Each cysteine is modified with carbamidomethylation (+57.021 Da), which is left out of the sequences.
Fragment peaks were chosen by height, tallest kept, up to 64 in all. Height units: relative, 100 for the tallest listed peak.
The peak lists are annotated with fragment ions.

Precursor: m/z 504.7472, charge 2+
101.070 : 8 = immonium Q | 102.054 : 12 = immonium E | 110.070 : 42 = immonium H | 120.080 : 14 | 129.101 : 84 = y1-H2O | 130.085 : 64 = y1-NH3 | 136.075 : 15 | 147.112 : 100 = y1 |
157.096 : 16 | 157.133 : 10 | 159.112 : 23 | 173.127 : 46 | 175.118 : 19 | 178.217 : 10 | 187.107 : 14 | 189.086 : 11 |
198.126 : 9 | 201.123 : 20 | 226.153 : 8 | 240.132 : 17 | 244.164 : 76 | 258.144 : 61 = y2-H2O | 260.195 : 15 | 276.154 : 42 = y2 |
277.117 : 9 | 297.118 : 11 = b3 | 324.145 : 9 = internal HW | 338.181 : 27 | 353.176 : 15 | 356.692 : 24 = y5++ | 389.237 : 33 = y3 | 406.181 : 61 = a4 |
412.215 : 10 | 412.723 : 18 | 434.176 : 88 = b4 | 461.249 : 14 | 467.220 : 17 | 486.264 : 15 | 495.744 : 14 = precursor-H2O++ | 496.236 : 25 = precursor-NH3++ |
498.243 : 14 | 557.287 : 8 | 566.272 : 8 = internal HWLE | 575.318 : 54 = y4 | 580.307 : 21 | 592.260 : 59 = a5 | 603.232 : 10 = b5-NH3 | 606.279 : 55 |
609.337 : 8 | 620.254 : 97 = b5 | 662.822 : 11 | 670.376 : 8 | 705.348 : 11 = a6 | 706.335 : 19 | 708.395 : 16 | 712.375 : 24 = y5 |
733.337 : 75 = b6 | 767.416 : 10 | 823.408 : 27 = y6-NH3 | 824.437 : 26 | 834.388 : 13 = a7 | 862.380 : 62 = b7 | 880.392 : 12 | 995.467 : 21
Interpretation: [-17.0265]-QGQHWLEK
Conf.: 99%
PTMs: cyclisation to pyroglutamate on the N-terminus
Calculated monoisotopic mass: 1007.4825 Da
Precursor mass error: -2.6 ppm
Matched intensity: 62%
Bonds covered: 5 of 7
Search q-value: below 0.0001
Protein: Signal peptidase complex catalytic subunit SEC11A (SEC11A, P67812)
Location: 128-135
Neutral mass: 1007.480 Da
Order taken from the database: Q1-Q3

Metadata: Organism(s): Homo sapiens. The sample: material: retinal pigment epithelium, organelle-enriched fraction; clinical group: early AMD (Minnesota Grading System stage 2). The protein sample was treated with trypsin for digestion. Analysis was carried out on Orbitrap Fusion Lumos.